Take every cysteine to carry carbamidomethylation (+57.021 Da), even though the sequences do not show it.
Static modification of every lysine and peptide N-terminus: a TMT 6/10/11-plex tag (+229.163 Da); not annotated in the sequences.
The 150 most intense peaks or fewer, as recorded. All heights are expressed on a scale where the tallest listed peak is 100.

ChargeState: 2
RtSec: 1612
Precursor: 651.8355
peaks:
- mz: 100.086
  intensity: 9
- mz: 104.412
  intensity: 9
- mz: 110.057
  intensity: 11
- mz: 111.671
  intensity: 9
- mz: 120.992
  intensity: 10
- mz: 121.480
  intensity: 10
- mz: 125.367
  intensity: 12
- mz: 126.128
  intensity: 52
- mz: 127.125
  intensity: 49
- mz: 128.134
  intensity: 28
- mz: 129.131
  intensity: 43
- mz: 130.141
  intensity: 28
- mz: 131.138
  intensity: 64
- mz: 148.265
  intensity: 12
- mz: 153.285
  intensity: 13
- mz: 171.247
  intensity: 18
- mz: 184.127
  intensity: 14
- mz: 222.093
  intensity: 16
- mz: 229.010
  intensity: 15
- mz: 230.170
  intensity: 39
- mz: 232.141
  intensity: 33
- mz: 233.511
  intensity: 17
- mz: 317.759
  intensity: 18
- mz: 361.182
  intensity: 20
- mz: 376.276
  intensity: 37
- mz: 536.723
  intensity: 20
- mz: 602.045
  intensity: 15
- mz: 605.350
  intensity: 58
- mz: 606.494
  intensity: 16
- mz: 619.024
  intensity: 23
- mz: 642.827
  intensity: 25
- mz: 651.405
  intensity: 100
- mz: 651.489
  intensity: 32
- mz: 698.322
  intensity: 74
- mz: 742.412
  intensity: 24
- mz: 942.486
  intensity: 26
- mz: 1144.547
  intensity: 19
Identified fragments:
mz,ion
232.14,y2
361.18,y3
698.32,y6
605.35,b3
742.41,b4
942.49,b6
642.83,parent-H2O++
230.17,cleaved tag
126.13,reporter ion
127.13,reporter ion
128.13,reporter ion
129.13,reporter ion
130.14,reporter ion
131.14,reporter ion
Peptide: FLDHAEEGR, 0.98
Elemental formula: C54[13C]4H88N15[15N]O18; Error: -0.2 ppm; Backbone bonds with an ion: 4 of 8; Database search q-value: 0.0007; Order not shown by the fragments: F1-D3, A5-E6, G8-R9

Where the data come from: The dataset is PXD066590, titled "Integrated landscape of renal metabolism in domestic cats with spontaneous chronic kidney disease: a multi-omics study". The sample analysed here came from Felis catus. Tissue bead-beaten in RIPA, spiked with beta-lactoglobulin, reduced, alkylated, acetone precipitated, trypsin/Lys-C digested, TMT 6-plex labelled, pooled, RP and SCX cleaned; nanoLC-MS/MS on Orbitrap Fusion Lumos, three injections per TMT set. Recorded for this sample: material: kidney medulla. Proteins were subjected to digestion with trypsin. For these measurements the instrument was Orbitrap Fusion Lumos.